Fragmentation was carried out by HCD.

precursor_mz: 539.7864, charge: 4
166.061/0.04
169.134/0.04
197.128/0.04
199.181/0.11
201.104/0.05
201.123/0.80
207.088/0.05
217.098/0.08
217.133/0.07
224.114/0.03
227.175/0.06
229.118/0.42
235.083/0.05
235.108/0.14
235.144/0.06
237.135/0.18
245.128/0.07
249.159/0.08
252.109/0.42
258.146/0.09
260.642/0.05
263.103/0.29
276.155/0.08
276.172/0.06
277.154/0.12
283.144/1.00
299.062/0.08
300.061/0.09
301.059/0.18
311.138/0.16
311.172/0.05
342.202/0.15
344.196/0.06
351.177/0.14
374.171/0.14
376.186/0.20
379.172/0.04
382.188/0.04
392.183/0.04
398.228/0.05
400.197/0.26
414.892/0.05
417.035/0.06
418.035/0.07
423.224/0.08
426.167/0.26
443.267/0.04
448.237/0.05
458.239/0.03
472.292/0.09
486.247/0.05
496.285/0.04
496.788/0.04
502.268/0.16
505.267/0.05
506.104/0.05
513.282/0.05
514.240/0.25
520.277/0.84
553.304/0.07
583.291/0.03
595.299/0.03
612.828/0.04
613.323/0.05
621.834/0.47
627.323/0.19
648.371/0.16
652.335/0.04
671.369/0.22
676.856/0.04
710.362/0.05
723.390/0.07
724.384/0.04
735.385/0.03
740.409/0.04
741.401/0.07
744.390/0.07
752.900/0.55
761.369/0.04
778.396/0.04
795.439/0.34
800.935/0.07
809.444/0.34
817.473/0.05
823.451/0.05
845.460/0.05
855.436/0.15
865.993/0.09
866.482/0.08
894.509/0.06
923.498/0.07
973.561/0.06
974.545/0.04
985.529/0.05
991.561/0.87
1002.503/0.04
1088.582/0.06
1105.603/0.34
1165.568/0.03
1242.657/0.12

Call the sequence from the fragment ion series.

Since the precursor at m/z 539.7864 has charge 4+, its neutral mass is 2155.116 Da.

We read the y series from the C-terminus, starting from water plus a proton (19.018):
y2 276.155: +257.137 = possibly E + K, or R + T (order not shown)
y3 423.224: +147.069 = F
y4 520.277: +97.053 = P
y5 648.371: +128.094 = K
y6 795.439: +147.068 = F
y7 894.509: +99.070 = V
y8 991.561: +97.052 = P
y9 1105.603: +114.042 = N
y10 1242.657: +137.054 = H
Delta mass, final y ion to intact peptide (MH+): 913.47 = a gap (residues unknown)

Beginning at a proton (1.007), read the b ions from the N-terminus:
b2 311.138: +310.131 = possibly F + Y (order not shown)
b3 426.167: +115.029 = D
b5 652.335: +226.168 = a mass that would fit L/I + L/I
b 1165.568: +513.233 = a gap (residues unknown)

b 652.335 plus y 1242.657 differs from the neutral mass plus two protons by 262.14 = possibly V + Y (order not shown)

The steps fix (310.131 Da)D(226.168 Da)(262.14 Da)HNPVFKPF(257.137 Da), where a mass stands for residues that they leave open.

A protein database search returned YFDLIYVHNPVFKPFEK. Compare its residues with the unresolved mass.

- YF: calculated 310.132, observed 310.131
- LI: calculated 226.168, observed 226.168
- YV: calculated 262.132, observed 262.14
- EK: calculated 257.138, observed 257.137
Its calculated mass is 2155.114 Da, and the precursor gives 2155.116.

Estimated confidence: very high
Matched peaks: 169.134: internal-PV-28, 197.128: internal-PV, 199.181: internal-LI-28, 201.123: internal-DL-28, 217.133: internal-PF-28, 224.114: internal-HN-28, 227.175: internal-LI, 229.118: internal-DL, 235.108: internal-FD-28, 237.135: internal-VH, 245.128: internal-PF, 249.159: internal-IY-28, 252.109: internal-HN, 258.146: y2-18, 260.642: y4^2, 263.103: internal-FD, 276.155: y2, 276.172: internal-FK, 277.154: internal-IY, 283.144: a2, 311.138: b2, 311.172: internal-NPV, 342.202: internal-DLI, 344.196: internal-PVF, 351.177: internal-VHN, 374.171: internal-PFE, 376.186: internal-FDL, 398.228: y6^2, 400.197: internal-YVH, 414.892: y10^3, 423.224: y3, 426.167: b3, 458.239: internal-NPVF, 472.292: internal-PVFK, 496.285: y8^2, 496.788: y8^2 iso1, 502.268: y12^3, 505.267: internal-DLIY, 513.282: internal-IYVH, 514.240: internal-YVHN, 520.277: y4, 553.304: y9^2, 583.291: b9^2, 612.828: y10-18^2, 613.323: y10-17^2, 621.834: y10^2, 648.371: y5, 652.335: b5, 671.369: y11^2, 744.390: y12-17^2, 752.900: y12^2, 795.439: y6, 800.935: y13-17^2, 809.444: y13^2, 865.993: y14^2, 894.509: y7, 923.498: y15^2, 991.561: y8, 1088.582: y9-17, 1105.603: y9, 1165.568: b9, 1242.657: y10